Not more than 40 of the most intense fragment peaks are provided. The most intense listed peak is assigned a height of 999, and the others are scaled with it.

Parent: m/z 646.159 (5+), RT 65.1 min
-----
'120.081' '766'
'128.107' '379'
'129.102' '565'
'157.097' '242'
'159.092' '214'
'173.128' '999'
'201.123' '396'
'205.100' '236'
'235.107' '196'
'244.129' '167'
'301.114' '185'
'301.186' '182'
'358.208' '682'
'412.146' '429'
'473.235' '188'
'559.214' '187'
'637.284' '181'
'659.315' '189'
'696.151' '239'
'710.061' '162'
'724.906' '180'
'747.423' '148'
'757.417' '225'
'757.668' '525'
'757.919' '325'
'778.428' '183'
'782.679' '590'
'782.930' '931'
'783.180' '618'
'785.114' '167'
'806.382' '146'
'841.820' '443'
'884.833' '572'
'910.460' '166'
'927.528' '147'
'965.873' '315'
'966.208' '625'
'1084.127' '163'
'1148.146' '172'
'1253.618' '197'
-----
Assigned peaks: 173.128 a2; 120.081 immonium F; 358.208 y4; 966.208 y26^3 13C; 884.833 y24^3; 129.102 y1-H2O; 841.820 y23^3; 201.123 b2; 965.873 y26^3; 159.092 immonium W; 659.315 y6; 473.235 y5; 301.186 y3; 244.129 int. DK; 785.114 y21^3; 747.423 y20^3; 927.528 y25^3; 806.382 y7
Rank 1: VTMDKEGLLLLSRPDRVTIGLLFWDGPGK
Chance of being right: 90%
Molecular formula: C147H240N38O41S | Theoretical neutral mass: 3225.7584 Da | Matched intensity: 51% | Backbone bonds with an ion: 12 of 28 | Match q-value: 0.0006 | Protein match: Inter-alpha-trypsin inhibitor heavy chain H4 (ITIH4, Q3T052) | Protein positions: 813-841 | Taxon: Bos taurus | Measured neutral mass: 3225.759 Da

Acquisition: Species listed for the study: Homo sapiens and Mycobacterium tuberculosis H37Rv. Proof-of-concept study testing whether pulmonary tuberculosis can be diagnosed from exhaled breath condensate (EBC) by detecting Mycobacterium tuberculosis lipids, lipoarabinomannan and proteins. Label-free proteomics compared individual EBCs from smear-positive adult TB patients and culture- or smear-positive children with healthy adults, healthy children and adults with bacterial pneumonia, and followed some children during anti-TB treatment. Proteolysis: trypsin. Instrument for these spectra: Q Exactive HF-X.